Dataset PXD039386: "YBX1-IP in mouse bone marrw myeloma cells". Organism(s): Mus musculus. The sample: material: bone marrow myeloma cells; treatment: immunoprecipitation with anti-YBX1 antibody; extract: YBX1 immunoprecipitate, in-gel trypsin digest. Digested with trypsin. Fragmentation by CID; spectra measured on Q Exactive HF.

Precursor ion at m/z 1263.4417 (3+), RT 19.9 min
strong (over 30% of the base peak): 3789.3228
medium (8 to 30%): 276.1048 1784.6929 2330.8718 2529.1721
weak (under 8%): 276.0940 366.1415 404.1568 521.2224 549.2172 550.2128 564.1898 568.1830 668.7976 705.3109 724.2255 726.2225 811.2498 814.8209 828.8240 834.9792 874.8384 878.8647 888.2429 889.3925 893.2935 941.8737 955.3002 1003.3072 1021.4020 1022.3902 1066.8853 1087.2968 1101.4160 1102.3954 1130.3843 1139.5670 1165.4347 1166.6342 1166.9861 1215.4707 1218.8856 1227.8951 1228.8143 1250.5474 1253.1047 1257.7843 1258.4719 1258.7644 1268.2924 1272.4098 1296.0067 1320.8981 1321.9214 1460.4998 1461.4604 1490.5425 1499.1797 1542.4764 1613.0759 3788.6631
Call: TTC(+57.02)WRPSC(+57.02)VTSC(+57.02)C(+57.02)QPC(+57.02)C(+57.02)QPSC(+57.02)C(+57.02)GSSC(+57.02)C(+57.02)QPC(+57.02)
P(correct): 99%
Modifications: carbamidomethylation on C3, carbamidomethylation on C8, carbamidomethylation on C12, carbamidomethylation on C13, carbamidomethylation on C16, carbamidomethylation on C17, carbamidomethylation on C21, carbamidomethylation on C22, carbamidomethylation on C26, carbamidomethylation on C27 and carbamidomethylation on C30 | Precursor mass error: -1.2 ppm | Explained intensity: 24% | Termini: one end was not made by the enzyme | Order taken from the database: T1-W4, P6-S7, C8-S11, P15-C16, P19-C22, G23-S24, P29-C30
Interpreted peaks:
  276.1048 y2
  404.1568 y3
  564.1898 y4
  724.2255 y5
  811.2498 y6
  955.3002 y8
  549.2172 b4
  705.3109 b5
  889.3925 b7
  668.7976 b11++
  828.8240 b13++
  1784.6929 b14
  1021.4020 b16++
  1101.4160 b17++
  1165.4347 b18++
  1613.0759 b26++
  1257.7843 precursor-NH3+++